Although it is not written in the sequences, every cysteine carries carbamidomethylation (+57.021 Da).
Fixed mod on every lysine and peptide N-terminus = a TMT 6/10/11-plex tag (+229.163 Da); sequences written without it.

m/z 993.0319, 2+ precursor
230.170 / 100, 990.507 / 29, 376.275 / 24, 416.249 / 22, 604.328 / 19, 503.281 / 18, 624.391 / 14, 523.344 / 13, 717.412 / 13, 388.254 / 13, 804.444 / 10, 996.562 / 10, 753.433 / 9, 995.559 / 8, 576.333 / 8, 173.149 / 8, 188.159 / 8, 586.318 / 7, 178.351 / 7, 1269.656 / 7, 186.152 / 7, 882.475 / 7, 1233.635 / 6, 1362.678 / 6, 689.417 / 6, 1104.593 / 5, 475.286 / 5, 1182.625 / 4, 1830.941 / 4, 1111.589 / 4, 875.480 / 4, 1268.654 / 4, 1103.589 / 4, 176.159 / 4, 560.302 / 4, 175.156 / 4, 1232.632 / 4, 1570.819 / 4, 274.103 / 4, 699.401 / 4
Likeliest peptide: WSTLSADIEETFK, probability 99%
Mods: only the fixed ones
Calculated mass: 1984.0559 Da
Mass error: -3.4 ppm
Share of listed intensity explained: 83%
Bonds covered: 12 of 12
Measured neutral mass: 1984.049 Da
Order taken from the database: none
Peak labels:
230.170: cleaved tag
990.507: b7
376.275: y1
416.249: b1
604.328: b3
503.281: b2
624.391: y3
523.344: y2
717.412: b4
388.254: a1
804.444: b5
996.562: y6 isotope
753.433: y4
995.559: y6
576.333: a3
586.318: b3-H2O
882.475: y5
689.417: a4
1104.593: b8 isotope
475.286: a2
875.480: b6
1268.654: y9
1103.589: b8
1232.632: b9
274.103: SAD internal
699.401: b4-H2O

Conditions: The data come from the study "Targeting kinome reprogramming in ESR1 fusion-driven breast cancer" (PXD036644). The study's record names Homo sapiens and Mus musculus. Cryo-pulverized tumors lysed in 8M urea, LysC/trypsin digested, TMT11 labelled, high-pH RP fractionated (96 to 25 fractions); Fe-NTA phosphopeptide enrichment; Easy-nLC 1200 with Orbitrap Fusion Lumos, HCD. Sample conditions: material: patient-derived xenograft tumor; clinical group: ER-positive breast cancer; fraction: 05. Digestion of the proteins employed trypsin. Acquired with HCD fragmentation.